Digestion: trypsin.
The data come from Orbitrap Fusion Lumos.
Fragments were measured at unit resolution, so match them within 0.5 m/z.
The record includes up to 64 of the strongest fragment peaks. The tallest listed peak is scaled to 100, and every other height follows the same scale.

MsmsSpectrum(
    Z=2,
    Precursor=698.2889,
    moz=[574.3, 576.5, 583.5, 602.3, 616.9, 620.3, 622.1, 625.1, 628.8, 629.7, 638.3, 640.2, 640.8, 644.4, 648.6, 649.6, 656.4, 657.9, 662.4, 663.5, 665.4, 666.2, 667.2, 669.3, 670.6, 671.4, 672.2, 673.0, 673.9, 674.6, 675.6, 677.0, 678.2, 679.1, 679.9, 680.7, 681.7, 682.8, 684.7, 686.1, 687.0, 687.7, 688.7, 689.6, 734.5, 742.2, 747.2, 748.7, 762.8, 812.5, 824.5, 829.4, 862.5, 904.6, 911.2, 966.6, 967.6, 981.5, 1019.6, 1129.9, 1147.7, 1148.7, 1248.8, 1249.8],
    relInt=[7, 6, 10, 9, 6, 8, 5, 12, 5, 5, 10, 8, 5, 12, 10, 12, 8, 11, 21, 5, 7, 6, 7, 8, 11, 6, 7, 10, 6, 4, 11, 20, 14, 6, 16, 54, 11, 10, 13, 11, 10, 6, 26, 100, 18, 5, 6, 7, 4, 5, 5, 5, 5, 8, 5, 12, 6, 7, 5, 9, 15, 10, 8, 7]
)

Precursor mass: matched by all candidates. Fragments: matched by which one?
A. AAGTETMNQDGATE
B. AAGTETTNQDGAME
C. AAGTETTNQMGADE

A
b and y ions matched: 8 for A, 2 for B and 2 for C.

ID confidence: very strong, 99%
Explained peaks:
620.3 y6
734.5 y7 +N
966.6 y9 +TM
662.4 b7
904.6 b9 +NQ
1019.6 b10 +D
1147.7 b12 +GA
1248.8 b13 +T
644.4 b7-H2O
689.6 p-H2O 2+
663.5 b7 iso1
967.6 y9 iso1
1148.7 b12 iso1
1249.8 b13 iso1